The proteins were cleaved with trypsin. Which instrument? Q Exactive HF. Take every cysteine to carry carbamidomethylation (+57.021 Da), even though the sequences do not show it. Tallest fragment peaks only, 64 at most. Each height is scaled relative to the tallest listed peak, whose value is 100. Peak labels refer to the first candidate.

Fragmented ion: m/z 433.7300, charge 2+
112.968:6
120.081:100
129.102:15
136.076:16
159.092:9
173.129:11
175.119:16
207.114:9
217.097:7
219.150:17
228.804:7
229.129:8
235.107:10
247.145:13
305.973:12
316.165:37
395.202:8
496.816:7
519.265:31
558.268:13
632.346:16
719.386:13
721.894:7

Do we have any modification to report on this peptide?
No.

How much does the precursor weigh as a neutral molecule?
Take the m/z, subtract 1.00728, multiply what remains by 2, and you get 865.445 Da.

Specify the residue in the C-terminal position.
Arginine, symbol R.

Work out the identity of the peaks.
{"175.119": "y1 +R", "519.265": "y4 +SWA", "632.346": "y5 +I", "719.386": "y6 +S", "235.107": "b2 +FS", "229.129": "y2-NH3", "217.097": "b2-H2O", "207.114": "a2", "120.081": "Imm-F", "159.092": "Imm-W"}

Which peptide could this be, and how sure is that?
FSISWAR
Assignment confidence: very high, 98%
Runners-up: none in contention

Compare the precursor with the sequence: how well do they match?
The error is +0.9 ppm relative to the theoretical m/z of 433.7296.